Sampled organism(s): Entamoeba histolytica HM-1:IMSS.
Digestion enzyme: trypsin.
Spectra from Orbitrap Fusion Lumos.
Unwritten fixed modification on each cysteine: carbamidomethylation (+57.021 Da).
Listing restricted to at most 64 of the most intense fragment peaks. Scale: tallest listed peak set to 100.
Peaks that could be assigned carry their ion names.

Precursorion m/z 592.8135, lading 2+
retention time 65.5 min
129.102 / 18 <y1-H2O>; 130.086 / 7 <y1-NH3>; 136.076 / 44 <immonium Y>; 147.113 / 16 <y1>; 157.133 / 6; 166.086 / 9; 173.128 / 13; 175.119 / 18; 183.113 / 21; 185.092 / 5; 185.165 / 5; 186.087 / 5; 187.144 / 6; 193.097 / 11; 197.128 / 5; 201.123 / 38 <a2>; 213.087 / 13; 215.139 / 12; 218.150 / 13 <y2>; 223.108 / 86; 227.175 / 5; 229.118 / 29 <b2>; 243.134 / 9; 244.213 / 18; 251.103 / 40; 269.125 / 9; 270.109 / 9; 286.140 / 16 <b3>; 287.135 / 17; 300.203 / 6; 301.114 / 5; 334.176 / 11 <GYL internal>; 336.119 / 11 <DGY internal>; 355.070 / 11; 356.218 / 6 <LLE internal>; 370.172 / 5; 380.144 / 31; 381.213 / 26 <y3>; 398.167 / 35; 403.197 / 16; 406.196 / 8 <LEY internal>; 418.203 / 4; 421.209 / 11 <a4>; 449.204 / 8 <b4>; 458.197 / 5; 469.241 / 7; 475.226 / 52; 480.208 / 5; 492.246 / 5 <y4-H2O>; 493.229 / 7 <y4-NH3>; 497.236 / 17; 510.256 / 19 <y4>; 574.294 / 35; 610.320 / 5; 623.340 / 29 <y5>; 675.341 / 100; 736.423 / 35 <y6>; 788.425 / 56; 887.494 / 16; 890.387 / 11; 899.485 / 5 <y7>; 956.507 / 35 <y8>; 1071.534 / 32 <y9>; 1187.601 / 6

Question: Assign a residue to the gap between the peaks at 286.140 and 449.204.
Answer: Between the peaks lies a gap of 163.064, matching tyrosine (Y), for which the residue mass is 163.063.

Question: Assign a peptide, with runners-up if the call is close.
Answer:
- LDGYLLEYAK, 99%
Further peaks fit a co-eluting peptide: SYELPDGQVITVGNER [z=3] - 175.119 -> y1 | 251.103 -> b2 | 380.144 -> b3 | 418.203 -> y3 | 475.226 -> y4 | 574.294 -> y5 | 675.341 -> y6 | 788.425 -> y7 | 887.494 -> y8 | 890.387 -> b8 | 1187.601 -> y11